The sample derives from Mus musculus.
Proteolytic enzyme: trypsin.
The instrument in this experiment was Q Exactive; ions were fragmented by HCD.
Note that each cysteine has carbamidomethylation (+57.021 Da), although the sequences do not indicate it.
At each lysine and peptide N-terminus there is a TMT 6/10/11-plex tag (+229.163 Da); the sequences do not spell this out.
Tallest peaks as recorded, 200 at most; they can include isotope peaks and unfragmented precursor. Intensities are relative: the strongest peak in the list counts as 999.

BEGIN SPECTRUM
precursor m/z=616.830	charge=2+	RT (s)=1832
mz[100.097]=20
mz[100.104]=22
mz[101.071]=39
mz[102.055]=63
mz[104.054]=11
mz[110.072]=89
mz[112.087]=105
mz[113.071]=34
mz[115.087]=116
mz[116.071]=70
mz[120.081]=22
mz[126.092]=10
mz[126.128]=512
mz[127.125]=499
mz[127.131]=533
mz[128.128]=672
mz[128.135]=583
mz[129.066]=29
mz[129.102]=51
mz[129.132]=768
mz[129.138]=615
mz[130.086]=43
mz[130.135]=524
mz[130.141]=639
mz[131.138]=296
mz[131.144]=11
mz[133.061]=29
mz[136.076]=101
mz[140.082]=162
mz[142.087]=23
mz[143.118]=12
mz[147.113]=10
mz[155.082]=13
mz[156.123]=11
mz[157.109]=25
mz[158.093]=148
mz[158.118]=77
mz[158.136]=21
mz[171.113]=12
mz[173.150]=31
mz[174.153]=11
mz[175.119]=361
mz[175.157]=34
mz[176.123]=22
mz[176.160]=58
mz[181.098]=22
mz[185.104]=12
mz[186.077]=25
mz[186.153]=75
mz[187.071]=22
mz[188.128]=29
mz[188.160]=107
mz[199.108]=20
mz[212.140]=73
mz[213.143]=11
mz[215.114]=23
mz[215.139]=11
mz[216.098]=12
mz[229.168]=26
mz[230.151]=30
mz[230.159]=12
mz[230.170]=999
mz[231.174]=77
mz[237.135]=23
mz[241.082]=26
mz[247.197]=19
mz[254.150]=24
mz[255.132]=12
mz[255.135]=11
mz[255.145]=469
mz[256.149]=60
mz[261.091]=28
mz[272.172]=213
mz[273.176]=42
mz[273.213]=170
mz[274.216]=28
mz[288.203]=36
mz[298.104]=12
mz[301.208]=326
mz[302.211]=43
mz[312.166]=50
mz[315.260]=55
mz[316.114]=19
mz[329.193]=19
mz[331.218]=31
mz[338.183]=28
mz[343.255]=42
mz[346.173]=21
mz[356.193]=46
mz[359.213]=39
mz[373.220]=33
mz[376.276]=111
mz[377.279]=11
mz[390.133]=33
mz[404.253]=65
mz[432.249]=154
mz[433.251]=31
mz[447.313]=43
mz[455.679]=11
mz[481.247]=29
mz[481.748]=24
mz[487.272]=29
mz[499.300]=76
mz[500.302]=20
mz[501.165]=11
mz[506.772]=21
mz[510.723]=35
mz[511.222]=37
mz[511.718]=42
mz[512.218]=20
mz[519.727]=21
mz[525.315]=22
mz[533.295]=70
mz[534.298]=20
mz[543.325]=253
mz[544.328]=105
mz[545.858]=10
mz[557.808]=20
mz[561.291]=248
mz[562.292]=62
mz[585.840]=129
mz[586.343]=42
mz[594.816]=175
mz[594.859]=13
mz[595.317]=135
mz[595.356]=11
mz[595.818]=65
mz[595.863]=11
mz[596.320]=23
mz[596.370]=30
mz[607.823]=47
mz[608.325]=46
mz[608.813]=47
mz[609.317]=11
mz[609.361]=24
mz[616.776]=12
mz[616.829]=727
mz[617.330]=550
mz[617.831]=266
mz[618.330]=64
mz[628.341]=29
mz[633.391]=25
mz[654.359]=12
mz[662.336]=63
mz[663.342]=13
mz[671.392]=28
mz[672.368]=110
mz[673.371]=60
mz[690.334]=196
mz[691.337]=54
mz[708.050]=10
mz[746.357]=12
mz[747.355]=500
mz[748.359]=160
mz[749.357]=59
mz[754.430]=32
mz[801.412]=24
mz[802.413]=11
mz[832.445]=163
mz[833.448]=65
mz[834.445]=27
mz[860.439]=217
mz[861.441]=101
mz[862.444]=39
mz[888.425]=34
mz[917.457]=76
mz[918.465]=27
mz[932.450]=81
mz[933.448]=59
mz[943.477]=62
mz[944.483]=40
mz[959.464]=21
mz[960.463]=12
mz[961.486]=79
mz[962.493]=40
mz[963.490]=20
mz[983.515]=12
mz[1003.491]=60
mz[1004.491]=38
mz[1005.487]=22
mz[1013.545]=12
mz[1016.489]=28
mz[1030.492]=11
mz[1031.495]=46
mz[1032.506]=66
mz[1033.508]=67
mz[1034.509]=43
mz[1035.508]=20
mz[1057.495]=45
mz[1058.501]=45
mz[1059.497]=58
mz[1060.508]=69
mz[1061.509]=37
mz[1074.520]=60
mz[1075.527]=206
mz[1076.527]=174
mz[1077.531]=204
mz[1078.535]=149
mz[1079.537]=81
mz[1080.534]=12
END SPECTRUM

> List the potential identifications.
AMEEGLTPR 0.99

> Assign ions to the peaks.
ion	m/z
imm E	102.06
imm M	104.05
imm R-17	112.09
reporter ion	126.13
reporter ion	127.13
reporter ion	127.13
reporter ion	128.13
reporter ion	128.14
reporter ion	129.13
reporter ion	129.14
reporter ion	130.14
reporter ion	130.14
reporter ion	131.14
reporter ion	131.14
internal GL-28	143.12
y(1)-18	157.11
y(1)-17	158.09
internal GL	171.11
y(1)	175.12
y(1)+i	176.12
internal TP-18	181.10
internal EG	187.07
internal TP	199.11
internal LT	215.14
cleaved tag	230.17
cleaved tag+i	231.17
y(2)-17	255.15
y(2)-17+i	256.15
internal ME	261.09
y(2)	272.17
y(2)+i	273.18
a(1)	273.21
a(1)+i	274.22
internal EEG-18	298.10
b(1)	301.21
b(1)+i	302.21
internal EEG	316.11
y(3)-17	356.19
y(3)	373.22
internal MEE	390.13
a(2)	404.25
b(2)	432.25
b(2)+i	433.25
y(5)-18	525.32
a(3)	533.30
a(3)+i	534.30
y(5)	543.33
y(5)+i	544.33
b(3)	561.29
b(3)+i	562.29
p-18(2+)	607.82
p-18(2+)+i	608.33
p(2+)	616.83
p(2+)+i	617.33
p(2+)+2i	617.83
p(2+)+3i	618.33
y(6)-18	654.36
a(4)	662.34
a(4)+i	663.34
y(6)	672.37
y(6)+i	673.37
b(4)	690.33
b(4)+i	691.34
b(5)	747.36
b(5)+i	748.36
b(5)+2i	749.36
y(7)	801.41
y(7)+i	802.41
a(6)	832.45
a(6)+i	833.45
a(6)+2i	834.45
b(6)	860.44
b(6)+i	861.44
b(6)+2i	862.44
y(8)	932.45
y(8)+i	933.45
b(7)-18	943.48
b(7)-18+i	944.48
b(7)	961.49
b(7)+i	962.49
b(7)+2i	963.49

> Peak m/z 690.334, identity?
The signal at m/z 690.334 corresponds to b(4), namely the first 4 residues (AMEE), charge 1+.

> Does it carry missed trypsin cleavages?
None were missed.

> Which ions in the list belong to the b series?
b1, b2, b3, b4, b5, b6 and b7.